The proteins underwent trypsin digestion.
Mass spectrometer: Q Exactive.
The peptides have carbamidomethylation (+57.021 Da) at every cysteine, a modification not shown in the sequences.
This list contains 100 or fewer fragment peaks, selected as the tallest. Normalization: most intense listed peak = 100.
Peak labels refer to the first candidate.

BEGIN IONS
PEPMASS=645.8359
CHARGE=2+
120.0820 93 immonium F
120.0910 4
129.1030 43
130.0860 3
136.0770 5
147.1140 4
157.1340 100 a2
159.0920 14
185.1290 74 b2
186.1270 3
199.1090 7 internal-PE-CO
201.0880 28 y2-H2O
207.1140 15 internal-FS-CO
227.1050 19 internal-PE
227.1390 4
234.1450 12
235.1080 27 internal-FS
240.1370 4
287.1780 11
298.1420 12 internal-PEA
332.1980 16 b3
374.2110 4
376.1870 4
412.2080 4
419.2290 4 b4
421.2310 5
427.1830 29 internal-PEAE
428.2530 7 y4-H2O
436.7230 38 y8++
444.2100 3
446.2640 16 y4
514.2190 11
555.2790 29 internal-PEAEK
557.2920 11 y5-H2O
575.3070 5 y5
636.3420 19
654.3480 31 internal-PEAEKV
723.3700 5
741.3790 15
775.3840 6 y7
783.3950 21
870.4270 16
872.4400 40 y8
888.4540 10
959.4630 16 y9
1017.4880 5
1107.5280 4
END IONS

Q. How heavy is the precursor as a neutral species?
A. The neutral mass is 1289.657 Da, from (m/z − 1.00728) × 2.

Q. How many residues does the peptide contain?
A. A total of 12 residues.

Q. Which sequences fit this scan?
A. AIFSPEAEKVEA
Confidence in the match: 99%
Competing matches: n/a

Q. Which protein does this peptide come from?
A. UMP-CMP kinase 3 (UMK3, O04905), residues 191 to 202 (shared; other genes: 1).